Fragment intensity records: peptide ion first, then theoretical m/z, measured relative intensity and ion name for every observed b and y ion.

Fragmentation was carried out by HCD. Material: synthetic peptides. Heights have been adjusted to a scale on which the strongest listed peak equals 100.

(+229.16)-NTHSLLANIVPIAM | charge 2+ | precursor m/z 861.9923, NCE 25
221.095 ... 4.0 "y(2)" | 334.180 ... 1.0 "y(3)" | 431.232 ... 89.0 "y(4)" | 483.782 ... 5.0 "b(7)++" | 530.301 ... 7.0 "y(5)"
540.804 ... 65.0 "b(8)++" | 597.346 ... 100.0 "b(9)++" | 646.880 ... 79.0 "b(10)++" | 695.406 ... 10.0 "b(11)++" | 751.948 ... 11.0 "b(12)++"
757.428 ... 1.0 "y(7)" | 782.436 ... 3.0 "b(5)" | 787.467 ... 7.0 "b(13)++" | 828.465 ... 1.0 "y(8)" | 895.520 ... 4.0 "b(6)"
966.557 ... 5.0 "b(7)" | 1080.600 ... 4.0 "b(8)" | 1193.684 ... 11.0 "b(9)" | 1292.752 ... 49.0 "b(10)"

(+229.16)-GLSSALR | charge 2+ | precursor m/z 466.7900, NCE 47
175.119 ... 100.0 "y(1)" | 287.192 ... 24.0 "b(1)" | 288.203 ... 7.0 "y(2)" | 359.240 ... 6.0 "y(3)" | 400.276 ... 18.0 "b(2)"
487.308 ... 33.0 "b(3)" | 533.304 ... 8.0 "y(5)" | 574.340 ... 61.0 "b(4)" | 645.377 ... 20.0 "b(5)" | 646.388 ... 6.0 "y(6)"

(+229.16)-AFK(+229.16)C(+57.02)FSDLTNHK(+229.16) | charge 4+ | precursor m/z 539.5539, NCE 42
257.171 ... 33.0 "y(2)++" | 301.207 ... 8.0 "b(1)" | 314.192 ... 4.0 "y(3)++" | 364.716 ... 3.0 "y(4)++" | 376.276 ... 67.0 "y(1)"
403.270 ... 22.0 "b(3)++" | 421.258 ... 2.0 "y(5)++" | 448.276 ... 4.0 "b(2)" | 483.286 ... 25.0 "b(4)++" | 513.335 ... 24.0 "y(2)"
556.820 ... 8.0 "b(5)++" | 600.336 ... 8.0 "b(6)++" | 627.378 ... 10.0 "y(3)" | 657.849 ... 100.0 "b(7)++" | 714.391 ... 7.0 "b(8)++"
728.425 ... 4.0 "y(4)" | 764.915 ... 4.0 "b(9)++" | 821.937 ... 3.0 "b(10)++"

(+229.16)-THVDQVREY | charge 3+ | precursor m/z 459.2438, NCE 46
182.081 ... 7.0 "y(1)" | 234.642 ... 9.0 "b(2)++" | 331.218 ... 100.0 "b(1)" | 341.690 ... 12.0 "b(4)++" | 405.193 ... 2.0 "y(6)++"
405.719 ... 1.0 "b(5)++" | 467.225 ... 10.0 "y(3)" | 468.277 ... 75.0 "b(2)" | 566.293 ... 11.0 "y(4)" | 682.372 ... 9.0 "b(4)"
694.352 ... 21.0 "y(5)" | 809.379 ... 19.0 "y(6)" | 908.447 ... 3.0 "y(7)"

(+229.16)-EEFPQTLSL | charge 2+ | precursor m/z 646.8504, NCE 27
132.102 ... 6.3 "y(1)" | 219.134 ... 54.0 "y(2)" | 332.218 ... 9.5 "y(3)" | 433.266 ... 4.8 "y(4)" | 488.255 ... 9.5 "b(2)"
635.324 ... 100.0 "b(3)" | 658.377 ... 6.3 "y(6)" | 732.377 ... 3.2 "b(4)" | 860.435 ... 57.1 "b(5)" | 961.483 ... 52.4 "b(6)"
1074.567 ... 25.4 "b(7)" | 1161.599 ... 1.6 "b(8)"

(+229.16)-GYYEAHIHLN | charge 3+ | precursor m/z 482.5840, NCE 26
133.061 ... 27.0 "y(1)" | 246.145 ... 10.0 "y(2)" | 317.177 ... 7.0 "y(5)++" | 352.696 ... 9.0 "y(6)++" | 383.204 ... 7.0 "y(3)"
450.255 ... 20.0 "b(2)" | 475.732 ... 40.0 "b(6)++" | 496.288 ... 8.0 "y(4)" | 532.274 ... 23.0 "b(7)++" | 600.804 ... 100.0 "b(8)++"
613.318 ... 26.0 "b(3)" | 633.347 ... 12.0 "y(5)" | 657.346 ... 17.0 "b(9)++" | 704.384 ... 9.0 "y(6)" | 742.361 ... 37.0 "b(4)"
813.398 ... 25.0 "b(5)" | 833.426 ... 2.0 "y(7)" | 950.457 ... 10.0 "b(6)" | 1063.541 ... 20.0 "b(7)"

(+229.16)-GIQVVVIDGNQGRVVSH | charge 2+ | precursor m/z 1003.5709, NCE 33
156.077 ... 65.0 "y(1)" | 243.109 ... 14.0 "y(2)" | 287.192 ... 19.0 "b(1)" | 400.276 ... 34.0 "b(2)" | 528.334 ... 54.0 "b(3)"
627.403 ... 56.0 "b(4)" | 726.471 ... 50.0 "b(5)" | 783.452 ... 20.0 "b(13)++" | 825.540 ... 46.0 "b(6)" | 882.520 ... 9.0 "b(15)++"
926.036 ... 27.0 "b(16)++" | 938.624 ... 20.0 "b(7)" | 953.491 ... 100.0 "y(9)" | 1053.651 ... 54.0 "b(8)" | 1068.518 ... 17.0 "y(10)"
1181.602 ... 19.0 "y(11)" | 1280.671 ... 25.0 "y(12)" | 1379.739 ... 26.0 "y(13)" | 1478.807 ... 14.0 "y(14)" | 1606.866 ... 11.0 "y(15)"

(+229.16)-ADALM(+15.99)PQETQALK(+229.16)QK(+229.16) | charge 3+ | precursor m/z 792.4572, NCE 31
301.207 ... 16.7 "b(1)" | 376.276 ... 33.3 "y(1)" | 416.234 ... 66.7 "b(2)" | 487.271 ... 33.3 "b(3)" | 487.842 ... 16.7 "y(4)++"
504.334 ... 33.3 "y(2)" | 523.360 ... 16.7 "y(5)++" | 587.390 ... 16.7 "y(6)++" | 600.355 ... 50.0 "b(4)" | 637.913 ... 50.0 "y(7)++"
747.391 ... 83.3 "b(5)" | 814.990 ... 100.0 "y(10)++" | 861.592 ... 33.3 "y(3)" | 974.676 ... 16.7 "y(4)" | 980.569 ... 16.7 "y(13)++"
1045.713 ... 16.7 "y(5)"